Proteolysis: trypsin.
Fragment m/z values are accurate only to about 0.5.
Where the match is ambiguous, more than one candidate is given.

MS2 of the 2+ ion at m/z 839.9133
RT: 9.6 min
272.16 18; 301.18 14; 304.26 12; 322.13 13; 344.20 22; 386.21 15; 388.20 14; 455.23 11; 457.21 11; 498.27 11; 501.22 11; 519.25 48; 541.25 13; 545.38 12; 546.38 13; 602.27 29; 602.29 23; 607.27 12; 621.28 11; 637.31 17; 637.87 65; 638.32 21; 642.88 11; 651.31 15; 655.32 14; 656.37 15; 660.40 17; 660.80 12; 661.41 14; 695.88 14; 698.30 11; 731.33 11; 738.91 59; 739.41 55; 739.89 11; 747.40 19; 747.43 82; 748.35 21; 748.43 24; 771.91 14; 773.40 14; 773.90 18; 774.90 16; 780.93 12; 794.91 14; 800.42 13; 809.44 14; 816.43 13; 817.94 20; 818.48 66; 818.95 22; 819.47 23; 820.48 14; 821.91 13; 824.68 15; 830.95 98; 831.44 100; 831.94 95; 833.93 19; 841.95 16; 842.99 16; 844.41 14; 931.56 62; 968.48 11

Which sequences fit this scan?
1. TTSDNTQLASDELRK | high, 99%

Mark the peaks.
  830.95 precursor-H2O^2
  747.43 y6
  818.48 y7
  637.87 y11^2
  931.56 y8
  738.91 y13^2
  519.25 b5
  602.27 b6-H2O
  272.16 b3-H2O
  660.40 y5
  844.41 b8-NH3
  800.42 y7-H2O
  545.38 y4
  501.22 b5-H2O
  731.33 b7-NH3

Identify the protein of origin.
Syntaxin PEP12 (PEP12, P32854), residues 242 to 256.

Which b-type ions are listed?
b5.

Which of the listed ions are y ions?
y4, y5, y6, y7, y8, y11 and y13.

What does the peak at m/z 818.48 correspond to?
m/z 818.48: y7, the last 7 residues (ASDELRK), charge 1+.